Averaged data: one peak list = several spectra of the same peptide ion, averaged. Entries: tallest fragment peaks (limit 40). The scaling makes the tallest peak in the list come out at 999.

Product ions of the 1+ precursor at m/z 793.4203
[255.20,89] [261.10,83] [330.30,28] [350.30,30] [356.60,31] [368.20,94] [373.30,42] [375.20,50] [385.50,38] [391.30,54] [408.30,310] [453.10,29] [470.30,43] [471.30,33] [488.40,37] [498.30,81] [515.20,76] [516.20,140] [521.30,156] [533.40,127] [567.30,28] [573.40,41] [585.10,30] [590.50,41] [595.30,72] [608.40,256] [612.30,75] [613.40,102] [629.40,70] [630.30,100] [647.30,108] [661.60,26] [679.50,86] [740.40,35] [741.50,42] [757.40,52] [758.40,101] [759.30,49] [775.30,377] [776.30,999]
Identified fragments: 261.10 is y2+ | 368.20 is b4-H2O+ | 408.30 is y3+ | 521.30 is y4+ | 533.40 is b5+ | 608.40 is y5+ | 647.30 is b6+ | 679.50 is y6+ | 775.30 is precursor-H2O+ | 776.30 is precursor-NH3+
First choice: NASLFNK
Match confidence: high, 99%
PTMs: none
Formula: C35H56N10O11
Matched intensity: 61%
Backbone bonds with an ion: 6 of 6
From protein: Dipeptidyl carboxypeptidase (dcp, P24171)
Protein's organism: Escherichia coli

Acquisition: The sample analysed here came from Escherichia coli. The spectra were recorded with CID fragmentation. Fragment m/z values are accurate only to about 0.5.